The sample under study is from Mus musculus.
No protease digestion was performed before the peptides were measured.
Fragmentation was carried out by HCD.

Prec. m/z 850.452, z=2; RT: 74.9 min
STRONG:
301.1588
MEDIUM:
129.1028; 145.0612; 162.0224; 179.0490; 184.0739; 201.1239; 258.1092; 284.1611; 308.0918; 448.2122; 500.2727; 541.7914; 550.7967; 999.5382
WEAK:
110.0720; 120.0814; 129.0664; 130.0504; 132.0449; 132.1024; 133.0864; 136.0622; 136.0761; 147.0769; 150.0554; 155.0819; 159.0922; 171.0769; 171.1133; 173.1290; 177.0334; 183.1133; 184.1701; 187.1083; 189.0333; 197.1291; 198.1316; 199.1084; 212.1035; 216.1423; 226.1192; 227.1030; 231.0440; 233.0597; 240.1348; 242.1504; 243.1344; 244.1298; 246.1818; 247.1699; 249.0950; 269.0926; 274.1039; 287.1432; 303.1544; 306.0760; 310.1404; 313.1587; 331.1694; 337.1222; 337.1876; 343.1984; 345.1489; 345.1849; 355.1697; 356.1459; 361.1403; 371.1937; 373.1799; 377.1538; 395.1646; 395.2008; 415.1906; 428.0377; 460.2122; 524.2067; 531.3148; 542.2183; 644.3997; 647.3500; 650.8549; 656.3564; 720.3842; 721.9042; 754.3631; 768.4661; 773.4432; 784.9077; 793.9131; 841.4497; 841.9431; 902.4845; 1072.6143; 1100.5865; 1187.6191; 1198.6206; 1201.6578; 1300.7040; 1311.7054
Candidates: {"GAELQESARQKLQEL": "90%"}
Monoisotopic mass: 1698.8901 Da
Matched intensity: 10%
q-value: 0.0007
Taxon: Mus musculus
Precursor neutral mass: 1698.889 Da
Ions assigned:
- y1, 132.10
- y9, 1072.61
- y10, 1201.66
- y12 2+, 721.90
- b2, 129.07
- b3, 258.11
- b4, 371.19
- b11, 1198.62
- b12, 1311.71
- b12 2+, 656.36
- b13 2+, 720.38
- b14 2+, 784.91
- y2-H2O, 243.13
- b12-H2O 2+, 647.35
- a4, 343.20
- precursor-H2O 2+, 841.45
- precursor-NH3 2+, 841.94